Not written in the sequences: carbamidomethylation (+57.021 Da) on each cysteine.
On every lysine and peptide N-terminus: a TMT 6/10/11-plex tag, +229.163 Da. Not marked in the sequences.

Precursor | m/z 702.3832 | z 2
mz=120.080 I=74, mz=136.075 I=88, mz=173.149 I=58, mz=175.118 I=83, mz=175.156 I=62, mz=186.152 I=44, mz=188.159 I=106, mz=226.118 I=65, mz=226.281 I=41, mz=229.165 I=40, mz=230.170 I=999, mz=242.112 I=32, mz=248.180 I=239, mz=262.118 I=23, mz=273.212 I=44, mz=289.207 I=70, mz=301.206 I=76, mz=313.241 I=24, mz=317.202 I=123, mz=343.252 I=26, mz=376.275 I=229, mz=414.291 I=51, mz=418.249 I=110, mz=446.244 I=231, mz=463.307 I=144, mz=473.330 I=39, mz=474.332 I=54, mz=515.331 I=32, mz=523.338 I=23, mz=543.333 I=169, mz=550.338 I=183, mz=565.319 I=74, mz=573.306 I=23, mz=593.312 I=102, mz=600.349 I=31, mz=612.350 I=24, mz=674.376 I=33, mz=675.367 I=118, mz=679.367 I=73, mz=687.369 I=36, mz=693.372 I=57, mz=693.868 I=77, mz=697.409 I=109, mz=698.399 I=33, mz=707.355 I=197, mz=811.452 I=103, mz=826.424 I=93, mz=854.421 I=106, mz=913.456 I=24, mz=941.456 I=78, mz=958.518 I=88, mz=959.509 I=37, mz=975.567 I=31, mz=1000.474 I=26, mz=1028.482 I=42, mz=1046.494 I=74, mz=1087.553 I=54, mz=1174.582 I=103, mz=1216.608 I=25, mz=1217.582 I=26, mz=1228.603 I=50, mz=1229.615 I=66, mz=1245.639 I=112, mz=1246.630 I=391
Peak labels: y1 at 376.28; y2 at 463.31; y3 at 550.34; y4 at 697.41; y5 at 811.45; y6 at 958.52; y7 at 1087.55; b1 at 317.20; b2 at 446.24; b3 at 593.31; b4 at 707.36; b5 at 854.42; b6 at 941.46; b7 at 1028.48; a1 at 289.21; a2 at 418.25; a3 at 565.32; a5 at 826.42; a6 at 913.46; prec-H2O++ at 693.37; prec-NH3++ at 693.87; immonium F at 120.08; whole tag at 230.17
Likeliest peptide: SEFNFSSK 0.99
Formula: C58[13C]8H100N12[15N]2O19
Precursor error: +1.4 ppm
Intensity explained: 55%
Backbone bonds with an ion: 7 of 7
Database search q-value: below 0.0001
Measured neutral mass: 1402.752 Da
Order not fixed by the main ion series: none

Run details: Sample source (organism): Homo sapiens. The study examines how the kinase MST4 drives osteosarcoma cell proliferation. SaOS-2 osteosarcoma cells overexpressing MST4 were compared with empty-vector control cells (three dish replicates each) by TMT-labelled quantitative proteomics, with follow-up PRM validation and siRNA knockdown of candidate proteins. Digestion was done with trypsin. Fragmentation: HCD; instrument: Orbitrap Fusion.